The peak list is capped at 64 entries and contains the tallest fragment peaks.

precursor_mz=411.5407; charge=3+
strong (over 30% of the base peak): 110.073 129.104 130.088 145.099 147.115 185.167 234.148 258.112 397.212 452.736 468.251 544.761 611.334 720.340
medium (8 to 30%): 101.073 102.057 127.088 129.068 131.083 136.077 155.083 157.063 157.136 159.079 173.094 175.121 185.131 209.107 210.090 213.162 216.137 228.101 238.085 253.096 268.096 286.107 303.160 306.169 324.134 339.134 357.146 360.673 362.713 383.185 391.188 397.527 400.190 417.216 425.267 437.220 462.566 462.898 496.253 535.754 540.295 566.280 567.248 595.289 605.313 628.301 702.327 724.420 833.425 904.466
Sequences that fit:
1. TAS[Dehydrated]SAIDHAYSK | 0.80
2. TASS[Dehydrated]AIDHAYSK | 0.05
Protein match: Small ribosomal subunit protein bS20 (rpsT, A0AB35G214)
Location: 52-63
Organism: Leuconostoc gelidum
Measured neutral mass: 1231.600 Da
Peak identities for the leading candidate:
147.115  y1
234.148  y2
397.212  y3
468.251  y4
605.313  y5
303.160  y5^2
720.340  y6
360.673  y6^2
833.425  y7
417.216  y7^2
904.466  y8
452.736  y8^2
496.253  y9^2
566.280  y11^2
173.094  b2
400.190  b5
628.301  b7
383.185  b8^2
129.104  y1-H2O
130.088  y1-NH3
216.137  y2-H2O
702.327  y6-H2O
155.083  b2-H2O
145.099  a2
129.068  internal S[Dehydrated]S-CO
131.083  internal SA-CO
157.063  internal S[Dehydrated]S
157.136  internal AI-CO
159.079  internal SA
185.131  internal AI
209.107  internal HA
210.090  internal AS[Dehydrated]S-H2O
228.101  internal AS[Dehydrated]S
253.096  internal DH
324.134  internal DHA
437.220  internal AIDH
110.073  immonium H
136.077  immonium Y

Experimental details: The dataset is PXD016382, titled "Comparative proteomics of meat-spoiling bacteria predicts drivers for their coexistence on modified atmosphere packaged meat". Recorded for this sample: material: bacterial cells; medium: meat simulation medium; time: exponential growth phase. Proteins were subjected to digestion with trypsin. The mass spectrometer used was Q Exactive HF-X, with HCD as the fragmentation method.